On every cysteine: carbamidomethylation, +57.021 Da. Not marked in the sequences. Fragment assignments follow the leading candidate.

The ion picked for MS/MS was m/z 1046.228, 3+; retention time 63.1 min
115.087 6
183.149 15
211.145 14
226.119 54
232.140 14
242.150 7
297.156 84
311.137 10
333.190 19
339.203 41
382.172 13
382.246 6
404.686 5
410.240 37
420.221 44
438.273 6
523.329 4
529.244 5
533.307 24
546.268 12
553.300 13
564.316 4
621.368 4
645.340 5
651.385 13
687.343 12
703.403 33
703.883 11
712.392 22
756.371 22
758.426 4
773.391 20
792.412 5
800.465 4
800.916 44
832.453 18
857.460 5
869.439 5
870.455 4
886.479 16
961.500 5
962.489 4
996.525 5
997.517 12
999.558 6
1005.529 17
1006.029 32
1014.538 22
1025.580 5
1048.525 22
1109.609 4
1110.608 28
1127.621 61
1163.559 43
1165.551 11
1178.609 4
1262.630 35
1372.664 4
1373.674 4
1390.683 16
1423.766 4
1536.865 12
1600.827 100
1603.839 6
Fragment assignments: 183.15 internal-LP-CO, 211.15 internal-LP, 226.12 internal-PQ, 232.14 y2, 242.15 internal-LQ, 297.16 internal-PQA, 311.14 b4-NH3, 333.19 y3, 339.20 internal-QLP, 382.17 b5-NH3, 410.24 internal-LPQA, 420.22 y4, 438.27 internal-PIQV, 529.24 b6-NH3, 533.31 y5, 546.27 b6, 553.30 internal-PIQVD, 687.34 y13-NH3(2+), 703.40 y7, 756.37 b8-NH3, 773.39 b8, 792.41 y15-NH3(2+), 800.92 y15(2+), 832.45 y8, 857.46 y16(2+), 869.44 b9-NH3, 886.48 b9, 961.50 y9, 996.53 b10-H2O, 997.52 b10-NH3, 1005.53 y19(2+), 1006.03 y19(2+)+i, 1014.54 b10, 1048.53 y10, 1109.61 b11-H2O, 1110.61 b11-NH3, 1127.62 b11, 1163.56 y11, 1262.63 y12, 1372.66 y13-H2O, 1373.67 y13-NH3, 1390.68 y13, 1423.77 b14, 1536.87 b15, 1600.83 y15
Peptide: QAGAAFQVLQLPQALPIQVDSEEGLLSTGR - near certain, 99%
Chemical formula: C138H226N38O45 | Theoretical neutral mass: 3135.6564 Da | Intensity explained: 89% | Protein match: Protocadherin-12 (PCDH12, Q9NPG4) | Organism: Homo sapiens | Observed mass: 3135.662 Da | Order not shown by the fragments: Q1-F6, Q7-V8, P12-A14, P16-I17, G24-L25, G29-R30

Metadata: The sample was taken from Homo sapiens. Peptides were generated by digestion with trypsin. MS2 fragmentation method: HCD.